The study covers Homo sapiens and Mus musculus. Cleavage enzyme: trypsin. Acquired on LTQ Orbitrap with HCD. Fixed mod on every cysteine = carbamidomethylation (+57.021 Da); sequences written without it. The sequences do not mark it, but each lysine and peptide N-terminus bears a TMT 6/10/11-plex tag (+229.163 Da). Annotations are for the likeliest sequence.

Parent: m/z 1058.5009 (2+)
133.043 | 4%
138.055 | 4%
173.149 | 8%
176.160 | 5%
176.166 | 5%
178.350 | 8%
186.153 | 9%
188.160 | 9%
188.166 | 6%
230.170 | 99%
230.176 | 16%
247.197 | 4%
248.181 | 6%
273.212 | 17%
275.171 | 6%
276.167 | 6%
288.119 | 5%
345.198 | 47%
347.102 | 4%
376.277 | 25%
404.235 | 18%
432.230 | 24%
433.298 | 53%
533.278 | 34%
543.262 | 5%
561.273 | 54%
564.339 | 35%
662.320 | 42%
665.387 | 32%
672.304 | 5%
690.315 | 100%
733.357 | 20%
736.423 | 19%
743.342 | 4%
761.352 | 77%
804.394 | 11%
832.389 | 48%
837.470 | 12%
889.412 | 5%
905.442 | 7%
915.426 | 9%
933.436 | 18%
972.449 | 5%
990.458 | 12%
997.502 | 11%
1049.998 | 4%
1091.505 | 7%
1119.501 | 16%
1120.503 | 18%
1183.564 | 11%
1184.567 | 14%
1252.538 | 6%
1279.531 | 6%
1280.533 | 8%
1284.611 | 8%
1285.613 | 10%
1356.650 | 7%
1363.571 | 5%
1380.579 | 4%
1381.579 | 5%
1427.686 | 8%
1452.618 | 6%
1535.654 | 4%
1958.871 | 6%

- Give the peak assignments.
  y1 +K (376.277), y2 +G (433.298), y3 +M (564.339), y4 +T (665.387), y5 +A (736.423), y6 +T (837.470), y7 +C (997.502), y9 +GE (1183.564), y10 +T (1284.611), b1 +D (345.198), b2 +S (432.230), b3 +E (561.273), b4 +E (690.315), b5 +A (761.352), b6 +A (832.389), b7 +T (933.436), b8 +G (990.458), b9 +E (1119.501), b10 +C (1279.531), b11 +T (1380.579), b3-H2O (543.262), b4-H2O (672.304), b5-H2O (743.342), b7-H2O (915.426), b8-H2O (972.449), a2 (404.235), a3 (533.278), a4 (662.320), a5 (733.357), a6 (804.394), a7 (905.442), a9 (1091.505), p-NH3 2+ (1049.998), int(TGE) (288.119), int(GEC) (347.102), immonium C(cam) (133.043), intact tag (230.170), b9 13C (1120.503), y9 13C (1184.567), b10 13C (1280.533), y10 13C (1285.613), b11 13C (1381.579)

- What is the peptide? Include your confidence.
  DSEEAATGECTATMGK, 99%